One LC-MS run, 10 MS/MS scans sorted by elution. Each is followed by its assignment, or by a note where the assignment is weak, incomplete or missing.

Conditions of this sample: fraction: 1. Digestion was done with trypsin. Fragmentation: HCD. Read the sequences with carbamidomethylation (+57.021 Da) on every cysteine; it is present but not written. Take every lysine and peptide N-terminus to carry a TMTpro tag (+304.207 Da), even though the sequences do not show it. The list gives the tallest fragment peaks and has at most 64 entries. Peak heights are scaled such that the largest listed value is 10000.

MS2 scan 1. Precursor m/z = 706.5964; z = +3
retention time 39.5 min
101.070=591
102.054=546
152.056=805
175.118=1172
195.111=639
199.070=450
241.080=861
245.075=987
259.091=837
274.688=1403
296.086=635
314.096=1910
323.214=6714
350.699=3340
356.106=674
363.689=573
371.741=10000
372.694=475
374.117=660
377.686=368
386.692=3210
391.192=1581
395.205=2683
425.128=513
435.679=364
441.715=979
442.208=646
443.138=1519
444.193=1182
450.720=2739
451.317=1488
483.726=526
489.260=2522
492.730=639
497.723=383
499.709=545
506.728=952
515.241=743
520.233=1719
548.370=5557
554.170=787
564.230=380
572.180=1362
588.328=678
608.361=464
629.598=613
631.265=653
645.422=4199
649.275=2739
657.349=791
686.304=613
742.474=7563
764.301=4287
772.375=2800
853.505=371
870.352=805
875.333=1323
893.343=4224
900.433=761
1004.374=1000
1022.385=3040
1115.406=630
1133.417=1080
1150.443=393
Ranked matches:
  S[Phospho]DVS[Phospho]DQEEDEESER | strong
Modifications: phosphorylation on S1 and phosphorylation on S4
Chemical formula: C70[13C]7H123N19[15N]2O44P2
Residues whose order the peaks leave open: S1-V3, S4-D5, S12-E13
Peak assignments:
764.301 y6
893.343 y7
1022.385 y8
649.275 y5
489.260 b2-H3PO4
520.233 y4
391.192 y3
875.333 y7-H2O
175.118 y1
1133.417 y9-NH3
1004.374 y8-H2O
870.352 b5-H3PO4
588.328 b3-H3PO4
356.106 internal-EED-H2O
374.117 internal-EED
631.265 y5-H2O
686.304 b3
101.070 imm(Q)
102.054 imm(E)
1150.443 y9

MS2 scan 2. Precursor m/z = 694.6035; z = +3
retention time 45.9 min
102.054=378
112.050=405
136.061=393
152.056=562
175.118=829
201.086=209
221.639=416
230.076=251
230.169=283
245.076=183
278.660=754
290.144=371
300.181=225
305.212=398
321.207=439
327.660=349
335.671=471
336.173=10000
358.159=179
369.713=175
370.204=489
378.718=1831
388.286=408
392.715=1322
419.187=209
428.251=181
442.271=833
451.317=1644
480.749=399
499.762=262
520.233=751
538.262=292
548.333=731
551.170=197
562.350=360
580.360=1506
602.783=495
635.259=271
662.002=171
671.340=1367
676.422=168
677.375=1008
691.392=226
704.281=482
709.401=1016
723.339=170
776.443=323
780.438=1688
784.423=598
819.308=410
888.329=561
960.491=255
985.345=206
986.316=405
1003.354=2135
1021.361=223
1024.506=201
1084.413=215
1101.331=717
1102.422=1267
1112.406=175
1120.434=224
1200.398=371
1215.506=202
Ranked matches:
  HNDIVDS[Phospho]DS[Phospho]DTEDR | very strong
Modifications: phosphorylation on S7 and phosphorylation on S9
Chemical formula: C70[13C]7H123N21[15N]2O40P2
Residues whose order the peaks leave open: V5-D6, S7-S9
Peak assignments:
336.173 b3++
671.340 b3
392.715 b4++
442.271 b1
175.118 y1
278.660 b2++
520.233 y4
1101.331 y9-H3PO4
784.423 b4
704.281 y6-H3PO4
221.639 b1++
819.308 y7-H3PO4
305.212 cleaved tag
102.054 imm(E)
1200.398 y10-H3PO4
290.144 y2
327.660 b3-NH3++
635.259 y5
499.762 b6++
230.076 internal-ND
419.187 y3
551.170 y9-H3PO4++
245.076 internal-ED

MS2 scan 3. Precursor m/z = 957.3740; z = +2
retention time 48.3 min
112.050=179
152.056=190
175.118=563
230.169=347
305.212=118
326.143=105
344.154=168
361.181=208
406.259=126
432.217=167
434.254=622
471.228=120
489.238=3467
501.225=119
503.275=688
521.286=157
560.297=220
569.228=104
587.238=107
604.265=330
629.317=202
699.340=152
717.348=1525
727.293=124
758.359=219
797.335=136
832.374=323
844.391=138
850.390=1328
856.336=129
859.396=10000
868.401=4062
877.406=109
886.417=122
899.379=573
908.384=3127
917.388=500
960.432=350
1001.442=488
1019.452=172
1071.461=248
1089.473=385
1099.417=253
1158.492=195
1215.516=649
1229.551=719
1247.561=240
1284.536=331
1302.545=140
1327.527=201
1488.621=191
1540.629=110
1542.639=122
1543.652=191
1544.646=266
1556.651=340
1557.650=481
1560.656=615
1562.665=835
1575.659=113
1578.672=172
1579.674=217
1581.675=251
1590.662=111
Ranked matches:
  ES[Phospho]GS[Phospho]EQDLDGAGER | very strong
Modifications: phosphorylation on S2 and phosphorylation on S4
Chemical formula: C63[13C]7H115N19[15N]2O37P2
Residues whose order the peaks leave open: S2-S4, G12-E13
Peak assignments:
489.238 y5
908.384 prec-H3PO4++
717.348 y7
503.275 b2-H3PO4
1215.516 y12-H3PO4
434.254 b1
175.118 y1
1089.473 y10
960.432 y9
604.265 y6
832.374 y8
1099.417 b7-H3PO4
1071.461 y10-H2O
560.297 b3-H3PO4
361.181 y3
1327.527 b9-H3PO4
1158.492 y11-H3PO4
344.154 y3-NH3
432.217 y4
699.340 y7-H2O
856.336 b5-H3PO4
406.259 a1
727.293 b4-H3PO4
471.228 y5-H2O
305.212 cleaved tag
587.238 y6-NH3

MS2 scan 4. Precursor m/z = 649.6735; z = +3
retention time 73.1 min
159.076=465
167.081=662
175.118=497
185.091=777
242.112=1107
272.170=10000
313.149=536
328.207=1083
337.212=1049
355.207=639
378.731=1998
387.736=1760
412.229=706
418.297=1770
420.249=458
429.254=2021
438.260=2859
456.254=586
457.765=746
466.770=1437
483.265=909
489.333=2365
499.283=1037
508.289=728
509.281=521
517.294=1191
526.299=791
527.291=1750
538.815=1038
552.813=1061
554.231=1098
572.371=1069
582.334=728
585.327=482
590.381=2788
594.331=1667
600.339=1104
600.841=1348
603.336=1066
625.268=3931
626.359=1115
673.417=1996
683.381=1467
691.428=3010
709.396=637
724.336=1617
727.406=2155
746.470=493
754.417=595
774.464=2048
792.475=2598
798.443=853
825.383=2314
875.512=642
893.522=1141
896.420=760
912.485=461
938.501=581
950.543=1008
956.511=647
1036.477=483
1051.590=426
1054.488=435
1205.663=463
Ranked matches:
  IATTTTGTATVATT[Phospho]PR | very strong
Modifications: phosphorylation on T14
Chemical formula: C73[13C]7H141N20[15N]2O31P
Residues whose order the peaks leave open: T13-T14
Peak assignments:
272.170 y2
625.268 y5
691.428 b4
590.381 b3
792.475 b5
489.333 b2
825.383 y7
727.406 y7-H3PO4
774.464 b5-H2O
673.417 b4-H2O
418.297 b1
527.291 y5-H3PO4
724.336 y6
893.522 b6
626.359 y6-H3PO4
554.231 y4
572.371 b3-H2O
950.543 b7
798.443 y8-H3PO4
896.420 y8
956.511 y10-H3PO4
875.512 b6-H2O
355.207 y3-H3PO4
456.254 y4-H3PO4
175.118 y1
1036.477 y10-H2O
159.076 internal-TG
1205.663 b10-H2O
1054.488 y10
1051.590 b8

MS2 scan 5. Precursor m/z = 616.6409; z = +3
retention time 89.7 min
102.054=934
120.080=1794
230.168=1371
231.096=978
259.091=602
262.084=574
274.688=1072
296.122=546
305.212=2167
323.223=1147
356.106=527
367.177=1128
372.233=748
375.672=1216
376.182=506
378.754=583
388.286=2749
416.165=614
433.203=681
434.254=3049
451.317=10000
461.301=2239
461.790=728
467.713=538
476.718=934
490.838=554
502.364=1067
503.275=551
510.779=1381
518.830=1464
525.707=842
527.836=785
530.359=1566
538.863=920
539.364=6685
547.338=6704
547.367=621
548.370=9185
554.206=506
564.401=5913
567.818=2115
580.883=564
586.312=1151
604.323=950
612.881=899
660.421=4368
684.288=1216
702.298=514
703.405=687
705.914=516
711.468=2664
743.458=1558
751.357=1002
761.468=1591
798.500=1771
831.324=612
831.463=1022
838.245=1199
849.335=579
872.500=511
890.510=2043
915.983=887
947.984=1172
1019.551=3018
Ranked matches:
  S[Phospho]ETM[Oxidation]NSSFLK | strong
Modifications: phosphorylation on S1 and oxidation on M4
Chemical formula: C64[13C]14H129N14[15N]4O28PS
Residues whose order the peaks leave open: S1-T3, N5-S6
Peak assignments:
451.317 y1
564.401 y2
711.468 y3
305.212 cleaved tag
120.080 imm(F)
798.500 y4
684.288 b3-H2O
751.357 b4-H3PO4
604.323 b3-H3PO4
102.054 imm(E)
831.324 b4-H2O
849.335 b4
503.275 b2-H3PO4
702.298 b3

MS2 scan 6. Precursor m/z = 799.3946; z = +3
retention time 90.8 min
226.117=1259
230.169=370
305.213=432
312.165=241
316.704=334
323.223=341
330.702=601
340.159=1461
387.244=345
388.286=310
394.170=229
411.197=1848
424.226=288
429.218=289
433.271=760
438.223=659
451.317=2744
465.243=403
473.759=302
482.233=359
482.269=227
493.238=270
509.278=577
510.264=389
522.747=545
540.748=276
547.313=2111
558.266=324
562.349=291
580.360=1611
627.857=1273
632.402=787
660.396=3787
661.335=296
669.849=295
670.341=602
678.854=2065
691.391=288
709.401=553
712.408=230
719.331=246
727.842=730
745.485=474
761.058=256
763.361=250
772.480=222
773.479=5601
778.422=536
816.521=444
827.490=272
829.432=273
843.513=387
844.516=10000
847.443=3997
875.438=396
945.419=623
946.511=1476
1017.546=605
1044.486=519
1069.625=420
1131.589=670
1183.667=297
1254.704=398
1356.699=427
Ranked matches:
  QNLLAPQNAVS[Phospho]S[Phospho]EEK | very strong
Modifications: phosphorylation on S11 and phosphorylation on S12
Chemical formula: C84[13C]14H166N22[15N]4O38P2
Residues whose order the peaks leave open: P6-Q7, V10-S12
Peak assignments:
844.516 b5
773.479 b4
660.396 b3
451.317 y1
547.313 b2
411.197 internal-APQN
580.360 y2
340.159 internal-PQN
226.117 internal-PQ
632.402 a3
433.271 b1
727.842 y10-H3PO4++
945.419 y5-H3PO4
709.401 y3
522.747 y6-H3PO4++
778.422 y4-H3PO4
1044.486 y6-H3PO4
745.485 a4
816.521 a5
305.213 cleaved tag
1069.625 b7
1254.704 b9
510.264 internal-PQNAV
558.266 y7-H3PO4++
1183.667 b8
562.349 y2-H2O
691.391 y3-H2O
827.490 b5-NH3
763.361 y11-H3PO4++

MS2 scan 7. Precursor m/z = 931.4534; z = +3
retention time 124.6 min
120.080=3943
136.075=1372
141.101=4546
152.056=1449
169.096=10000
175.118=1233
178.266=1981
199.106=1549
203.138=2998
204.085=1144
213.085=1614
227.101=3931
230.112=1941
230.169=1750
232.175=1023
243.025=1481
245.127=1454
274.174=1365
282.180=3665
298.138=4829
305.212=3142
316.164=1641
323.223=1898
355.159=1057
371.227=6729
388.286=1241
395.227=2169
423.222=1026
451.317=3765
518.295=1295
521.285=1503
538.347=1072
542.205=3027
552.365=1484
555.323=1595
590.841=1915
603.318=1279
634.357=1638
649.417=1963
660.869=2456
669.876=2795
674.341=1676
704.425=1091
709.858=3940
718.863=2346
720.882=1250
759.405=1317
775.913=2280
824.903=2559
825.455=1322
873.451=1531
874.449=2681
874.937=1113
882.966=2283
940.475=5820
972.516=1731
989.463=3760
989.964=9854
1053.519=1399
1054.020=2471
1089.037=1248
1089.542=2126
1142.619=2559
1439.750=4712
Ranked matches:
  TDKSS[Phospho]ASAPDVDDPEAFPALA | weak
  TDKS[Phospho]SASAPDVDDPEAFPALA | weak
The fragments leave the site open.
Peak assignments (first sequence):
371.227 y4
940.475 b13-H3PO4++
298.138 internal-PEA
120.080 imm(F)
709.858 b8-H2O++
989.463 b13++
282.180 internal-PAL
305.212 cleaved tag
542.205 internal-PDVDD
203.138 y2
669.876 b8-H3PO4++
824.903 b10++
1054.020 b15-H3PO4++ M+1
718.863 b8++
882.966 b12-H3PO4++
775.913 b10-H3PO4++
1089.542 b16-H3PO4++ M+1
230.112 internal-ASA
590.841 b6-H3PO4++
674.341 b7-H2O++
316.164 internal-AFP
634.357 b7-H3PO4++
555.323 b5-H3PO4++
521.285 b2
1053.519 b15-H3PO4++
274.174 y3
825.455 b11-H3PO4++
518.295 y5
1089.037 b16-H3PO4++

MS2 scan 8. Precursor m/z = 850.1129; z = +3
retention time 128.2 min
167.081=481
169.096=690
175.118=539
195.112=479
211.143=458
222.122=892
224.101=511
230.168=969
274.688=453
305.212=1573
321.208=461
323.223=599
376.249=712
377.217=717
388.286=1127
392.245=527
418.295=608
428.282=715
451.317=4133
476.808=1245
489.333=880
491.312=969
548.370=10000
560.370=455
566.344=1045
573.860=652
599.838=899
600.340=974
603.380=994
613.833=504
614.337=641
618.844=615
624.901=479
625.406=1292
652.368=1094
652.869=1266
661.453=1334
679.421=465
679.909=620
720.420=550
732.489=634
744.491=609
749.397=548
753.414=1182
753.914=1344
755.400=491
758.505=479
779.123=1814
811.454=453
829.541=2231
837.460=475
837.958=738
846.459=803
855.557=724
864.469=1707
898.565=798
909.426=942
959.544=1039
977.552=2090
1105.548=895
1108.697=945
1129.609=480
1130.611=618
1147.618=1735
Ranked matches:
  ALSSGGSITS[Phospho]PPLS[Phospho]PALPK | strong
  ALSSGGSIT[Phospho]SPPLS[Phospho]PALPK | very weak
The fragments leave the site open.
Modifications: phosphorylation on S10 and phosphorylation on S14
Chemical formula: C95[13C]14H186N22[15N]4O38P2
Residues whose order the peaks leave open: S3-G5, G6-S7, T9-S10, P11-S14
Peak assignments (first sequence):
548.370 y2
451.317 y1
829.541 y5
977.552 b8
1147.618 b10-H3PO4
864.469 b7
305.212 cleaved tag
661.453 y3
652.869 y9++ M+1
652.368 y9++
959.544 b8-H2O
603.380 y9-H3PO4++
1108.697 y8-H3PO4
489.333 b2
846.459 b7-H2O
898.565 y6-H3PO4
837.958 y13-H3PO4++ M+1
376.249 b1
169.096 internal-PA
732.489 y4
720.420 b5
195.112 internal-PP
837.460 y13-H3PO4++
211.143 internal-PL
274.688 y2++

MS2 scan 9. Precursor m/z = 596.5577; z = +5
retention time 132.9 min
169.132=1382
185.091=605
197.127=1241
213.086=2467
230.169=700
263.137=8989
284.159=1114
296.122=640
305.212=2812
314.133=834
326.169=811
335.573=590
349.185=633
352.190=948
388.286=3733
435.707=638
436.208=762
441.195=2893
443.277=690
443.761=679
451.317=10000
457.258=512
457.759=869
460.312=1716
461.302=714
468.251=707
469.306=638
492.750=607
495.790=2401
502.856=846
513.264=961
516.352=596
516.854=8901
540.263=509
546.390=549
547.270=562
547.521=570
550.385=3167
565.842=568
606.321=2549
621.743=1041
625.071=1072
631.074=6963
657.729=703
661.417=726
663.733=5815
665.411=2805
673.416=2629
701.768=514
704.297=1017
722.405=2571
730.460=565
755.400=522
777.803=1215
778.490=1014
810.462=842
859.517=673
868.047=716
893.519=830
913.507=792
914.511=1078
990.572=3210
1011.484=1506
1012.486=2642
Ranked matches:
  KLS[Phospho]LPTDLKPDLDVK | very strong
Modifications: phosphorylation on S3
Chemical formula: C108[13C]28H233N22[15N]8O39P
Residues whose order the peaks leave open: K1-L4, P5-D7, L8-K9
Peak assignments:
451.317 y1
516.854 b4-H3PO4++
663.733 b9+++
990.572 y6
550.385 y2
441.195 internal-PDLD
305.212 cleaved tag
665.411 y3
673.416 b7-H3PO4++
722.405 b7++
213.086 internal-PD
495.790 y6++
460.312 b3-H3PO4++
778.490 y4
810.462 b13+++
314.133 internal-PTD
893.519 y5
326.169 internal-PDL
661.417 internal-DLK
859.517 internal-PTDLK
296.122 internal-PTD-H2O
185.091 internal-PD-CO
565.842 b4++
546.390 internal-LK
540.263 internal-PDLDV

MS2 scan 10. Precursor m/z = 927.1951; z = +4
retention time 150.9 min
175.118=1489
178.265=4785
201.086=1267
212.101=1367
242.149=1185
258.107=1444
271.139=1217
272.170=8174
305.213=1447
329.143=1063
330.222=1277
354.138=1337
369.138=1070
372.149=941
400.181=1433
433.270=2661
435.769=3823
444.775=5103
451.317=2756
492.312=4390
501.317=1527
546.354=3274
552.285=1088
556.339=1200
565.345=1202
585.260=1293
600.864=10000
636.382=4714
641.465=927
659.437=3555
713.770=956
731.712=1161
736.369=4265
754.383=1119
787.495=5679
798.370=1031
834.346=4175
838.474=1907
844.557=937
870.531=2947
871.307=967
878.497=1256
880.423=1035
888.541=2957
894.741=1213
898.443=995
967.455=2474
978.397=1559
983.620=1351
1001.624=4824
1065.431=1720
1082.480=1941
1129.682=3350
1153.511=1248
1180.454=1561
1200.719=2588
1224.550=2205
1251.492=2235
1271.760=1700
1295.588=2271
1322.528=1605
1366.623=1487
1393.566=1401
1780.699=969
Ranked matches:
  QLLQTLQAAEGEAAAAGAGDAAAAADSGSPSGPGS[Phospho]PR | strong
Modifications: phosphorylation on S35
Chemical formula: C144[13C]7H247N44[15N]2O60P
Residues whose order the peaks leave open: E10-A22, G28-S29, P30-S35
Peak assignments:
272.170 y2
787.495 b4
1001.624 b6
736.369 y8-H3PO4
834.346 y8
659.437 b3
1129.682 b7
546.354 b2
888.541 b5
870.531 b5-H2O
433.270 b1
1200.719 b8
967.455 y11-H3PO4
1295.588 y15-H3PO4
1251.492 y13
1224.550 y14-H3PO4
1082.480 y12-H3PO4
1065.431 y11
1271.760 b9
1322.528 y14
1180.454 y12
978.397 y10
175.118 y1
1366.623 y16-H3PO4
305.213 cleaved tag
258.107 internal-AEG
400.181 internal-QAAE
1393.566 y15
212.101 internal-GPG
983.620 b6-H2O
201.086 internal-AE
1153.511 y13-H3PO4
271.139 internal-QAA
242.149 internal-LQ
552.285 y6-H3PO4
329.143 internal-AAEG
880.423 y10-H3PO4